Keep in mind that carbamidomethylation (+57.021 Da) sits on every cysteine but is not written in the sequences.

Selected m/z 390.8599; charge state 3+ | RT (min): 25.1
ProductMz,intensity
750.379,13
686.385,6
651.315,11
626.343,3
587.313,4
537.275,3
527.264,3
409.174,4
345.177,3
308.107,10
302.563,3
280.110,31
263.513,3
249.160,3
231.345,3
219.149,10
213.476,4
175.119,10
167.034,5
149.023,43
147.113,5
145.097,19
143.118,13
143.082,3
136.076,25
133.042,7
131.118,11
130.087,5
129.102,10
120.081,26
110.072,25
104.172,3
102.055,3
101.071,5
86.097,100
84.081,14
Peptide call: ICFVNKM(ox)DK - 0.99
Elemental formula: C50H83N13O15S2
Precursor error: +0.5 ppm
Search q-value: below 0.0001
Residues whose order the peaks leave open: I1-F3, M7-D8
Fragment ions:
immonium K-NH3: 84.081
immonium L/I: 86.097
immonium F: 120.081
y1-H2O+: 129.102
y1-NH3+: 130.087
immonium C(cam): 133.042
y1+: 147.113
y3-CH4SO+: 345.177
y3+: 409.174
y4+: 537.275
y5-CH4SO+: 587.313
y5+: 651.315
y6-CH4SO+: 686.385
y6+: 750.379

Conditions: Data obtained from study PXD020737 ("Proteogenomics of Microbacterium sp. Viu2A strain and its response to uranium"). Material from Microbacterium sp. was analysed. Sample conditions: strain: Viu2A. Protein cleavage by trypsin. The data come from Q Exactive HF.